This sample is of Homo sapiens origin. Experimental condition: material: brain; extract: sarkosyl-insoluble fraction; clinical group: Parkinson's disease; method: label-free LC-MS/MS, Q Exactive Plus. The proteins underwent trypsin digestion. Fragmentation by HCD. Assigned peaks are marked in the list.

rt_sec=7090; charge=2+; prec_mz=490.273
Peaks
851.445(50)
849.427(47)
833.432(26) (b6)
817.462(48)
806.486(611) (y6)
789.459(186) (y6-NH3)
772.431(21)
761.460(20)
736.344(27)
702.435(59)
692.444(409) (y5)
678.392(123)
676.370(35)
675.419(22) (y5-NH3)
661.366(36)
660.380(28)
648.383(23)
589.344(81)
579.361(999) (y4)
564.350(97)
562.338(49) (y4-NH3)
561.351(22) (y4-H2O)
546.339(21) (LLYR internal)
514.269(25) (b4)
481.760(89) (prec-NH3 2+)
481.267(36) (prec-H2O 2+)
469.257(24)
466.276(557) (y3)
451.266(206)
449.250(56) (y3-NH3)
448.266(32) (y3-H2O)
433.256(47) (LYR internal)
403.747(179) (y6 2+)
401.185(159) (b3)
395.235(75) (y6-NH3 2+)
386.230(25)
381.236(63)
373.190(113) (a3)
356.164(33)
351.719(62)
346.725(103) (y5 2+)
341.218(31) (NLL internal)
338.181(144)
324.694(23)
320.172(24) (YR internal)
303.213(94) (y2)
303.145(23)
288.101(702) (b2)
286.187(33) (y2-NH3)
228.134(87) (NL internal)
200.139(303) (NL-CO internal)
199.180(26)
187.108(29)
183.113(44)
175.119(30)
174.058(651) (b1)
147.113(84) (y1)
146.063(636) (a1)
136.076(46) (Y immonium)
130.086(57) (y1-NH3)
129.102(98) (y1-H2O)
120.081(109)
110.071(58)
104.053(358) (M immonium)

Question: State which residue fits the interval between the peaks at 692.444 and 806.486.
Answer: Here the gap is 114.042, a match for asparagine (N) with its residue mass of 114.043.

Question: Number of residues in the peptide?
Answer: Residues: 7.

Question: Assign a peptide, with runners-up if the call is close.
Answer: [+42.0106]-MNLLYRK
Confidence: confident, 99%
Competing matches: none close